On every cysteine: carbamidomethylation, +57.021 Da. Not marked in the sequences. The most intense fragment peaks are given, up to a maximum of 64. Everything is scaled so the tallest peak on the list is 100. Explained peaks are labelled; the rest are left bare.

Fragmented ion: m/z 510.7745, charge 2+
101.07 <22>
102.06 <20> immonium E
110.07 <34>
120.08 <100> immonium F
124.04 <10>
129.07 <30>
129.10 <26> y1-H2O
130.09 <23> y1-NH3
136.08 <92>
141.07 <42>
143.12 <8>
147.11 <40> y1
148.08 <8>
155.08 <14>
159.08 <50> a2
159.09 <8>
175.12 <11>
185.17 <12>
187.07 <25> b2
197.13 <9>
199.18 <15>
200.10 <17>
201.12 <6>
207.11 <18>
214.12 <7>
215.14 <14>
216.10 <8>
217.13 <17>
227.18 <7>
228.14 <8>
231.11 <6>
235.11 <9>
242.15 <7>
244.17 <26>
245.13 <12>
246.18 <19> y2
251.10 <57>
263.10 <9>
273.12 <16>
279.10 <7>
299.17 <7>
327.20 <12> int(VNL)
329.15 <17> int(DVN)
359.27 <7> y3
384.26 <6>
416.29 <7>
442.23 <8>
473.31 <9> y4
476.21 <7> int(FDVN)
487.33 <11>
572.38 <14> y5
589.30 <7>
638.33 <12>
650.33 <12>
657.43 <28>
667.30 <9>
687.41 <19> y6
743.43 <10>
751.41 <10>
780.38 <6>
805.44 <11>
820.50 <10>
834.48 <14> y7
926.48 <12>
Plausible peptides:
  GEFDVNLVK (0.99)
Modified residues: none
Precursor error: +5.6 ppm
Bond coverage: 7 of 8
Species: Candida albicans
Observed mass: 1019.534 Da
Residues whose order the peaks leave open: G1-E2

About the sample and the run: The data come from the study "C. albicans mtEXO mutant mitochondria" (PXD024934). The biological source of the sample is Candida albicans. Experimental condition: material: isolated mitochondria; extract: FASP trypsin digest. The enzyme used for digestion was trypsin. Spectra were acquired by HCD fragmentation; the instrument was LTQ Orbitrap Elite.